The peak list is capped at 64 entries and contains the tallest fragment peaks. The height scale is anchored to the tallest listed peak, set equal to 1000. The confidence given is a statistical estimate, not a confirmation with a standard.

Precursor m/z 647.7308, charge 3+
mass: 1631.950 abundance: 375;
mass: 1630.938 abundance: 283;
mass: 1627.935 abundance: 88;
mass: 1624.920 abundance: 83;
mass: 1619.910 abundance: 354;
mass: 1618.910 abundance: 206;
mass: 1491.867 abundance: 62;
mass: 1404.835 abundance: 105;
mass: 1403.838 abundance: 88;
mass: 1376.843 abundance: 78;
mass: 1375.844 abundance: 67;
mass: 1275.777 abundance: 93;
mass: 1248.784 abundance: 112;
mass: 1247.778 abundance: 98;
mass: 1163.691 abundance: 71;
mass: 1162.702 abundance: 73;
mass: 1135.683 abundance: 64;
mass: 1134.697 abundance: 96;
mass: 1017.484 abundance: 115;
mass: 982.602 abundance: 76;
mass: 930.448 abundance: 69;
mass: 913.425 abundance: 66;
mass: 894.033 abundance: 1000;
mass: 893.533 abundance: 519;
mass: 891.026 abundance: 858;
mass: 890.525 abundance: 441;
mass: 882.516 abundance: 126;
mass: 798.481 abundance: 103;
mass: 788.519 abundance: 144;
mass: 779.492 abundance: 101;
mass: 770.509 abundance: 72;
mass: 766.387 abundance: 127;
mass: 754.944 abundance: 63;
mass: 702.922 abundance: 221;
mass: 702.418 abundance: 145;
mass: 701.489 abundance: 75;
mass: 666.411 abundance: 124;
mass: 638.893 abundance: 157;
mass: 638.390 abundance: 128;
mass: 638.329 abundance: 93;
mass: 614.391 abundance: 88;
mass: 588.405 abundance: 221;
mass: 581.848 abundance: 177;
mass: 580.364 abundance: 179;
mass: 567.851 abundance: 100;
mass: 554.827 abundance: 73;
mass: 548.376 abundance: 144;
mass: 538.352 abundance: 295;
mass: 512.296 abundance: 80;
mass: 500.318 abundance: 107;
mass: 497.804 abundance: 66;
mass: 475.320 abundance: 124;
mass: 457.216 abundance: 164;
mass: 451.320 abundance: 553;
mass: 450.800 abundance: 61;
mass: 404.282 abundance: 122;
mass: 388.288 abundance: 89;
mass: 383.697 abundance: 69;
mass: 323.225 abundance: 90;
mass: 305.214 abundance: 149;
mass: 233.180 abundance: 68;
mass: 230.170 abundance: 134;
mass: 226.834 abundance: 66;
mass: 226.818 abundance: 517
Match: (tmtpro)-GLRPSLAYLQSK(tmtpro) (prob. 0.75) or (tmtpro)-GLRPSIAYLQSK(tmtpro) (prob. 0.25)
I/L variants: identical fragment masses.
Neutral mass: 1940.171 Da
Peak labels (first sequence): y1 at 451.320; y2 at 538.352; b10^2 isotope at 702.922; b8^2 at 581.848; b9^2 isotope at 638.893; intact tag at 305.214; b10^2 at 702.418; b9^2 at 638.390; b2 at 475.320; y3 at 666.411; a9 isotope at 1248.784; b7^2 at 500.318; b10 isotope at 1404.835; b5-NH3 at 798.481; y4 at 779.492; a9 at 1247.778; b9 at 1275.777; b3-NH3 at 614.391; b10 at 1403.838; a10 isotope at 1376.843; b7-NH3 at 982.602; a10 at 1375.844

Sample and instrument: The peptides come from proteins digested with trypsin. Instrument used: Orbitrap Fusion Lumos.